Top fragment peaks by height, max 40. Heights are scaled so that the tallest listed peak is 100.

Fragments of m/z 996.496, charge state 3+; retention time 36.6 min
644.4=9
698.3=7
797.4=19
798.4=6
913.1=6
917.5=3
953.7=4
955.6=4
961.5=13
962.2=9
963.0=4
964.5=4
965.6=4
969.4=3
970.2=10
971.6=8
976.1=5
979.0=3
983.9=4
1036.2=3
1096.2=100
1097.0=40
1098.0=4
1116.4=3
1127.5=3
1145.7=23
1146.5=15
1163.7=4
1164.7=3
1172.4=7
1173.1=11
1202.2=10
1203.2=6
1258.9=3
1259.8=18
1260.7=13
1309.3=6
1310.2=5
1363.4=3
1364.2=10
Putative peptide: AGEIVDLVPLRPMNYC[Carbamidomethyl]LEC[Carbamidomethyl]IPEGVDK
How sure: 99%
Not ruled out: none in contention
Theoretical neutral mass: 2986.4602 Da
Explained intensity: 55%
Bonds covered: 9 of 25
Measured neutral mass: 2986.466 Da
Residues the ladder does not order: A1-I4, P9-R11, P12-L17, C19-I20, P21-K26
Assigned peaks:
* 1096.2 = y18²⁺
* 1145.7 = y19²⁺ or b11-H2O
* 797.4 = b8
* 1259.8 = y21²⁺
* 1202.2 = y20²⁺
* 644.4 = y6
* 971.6 = b17²⁺
* 698.3 = b7
* 798.4 = b8 iso1
* 1309.3 = y22²⁺
* 913.1 = y15²⁺
* 1163.7 = b11
* 1164.7 = b11 iso1
* 1036.2 = b18²⁺
* 917.5 = y8

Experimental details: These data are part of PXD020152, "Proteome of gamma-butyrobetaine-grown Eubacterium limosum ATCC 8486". The sample material stems from Eubacterium limosum. Experimental condition: strain: ATCC 8486; genome: CP019962.1; material: cells; treatment: gamma-butyrobetaine as growth substrate; dose: 50 mM; medium: defined anaerobic low salt medium. Digestion enzyme: trypsin. Measurements were performed with Orbitrap Fusion as the instrument. Fragment tolerance: 0.5 m/z.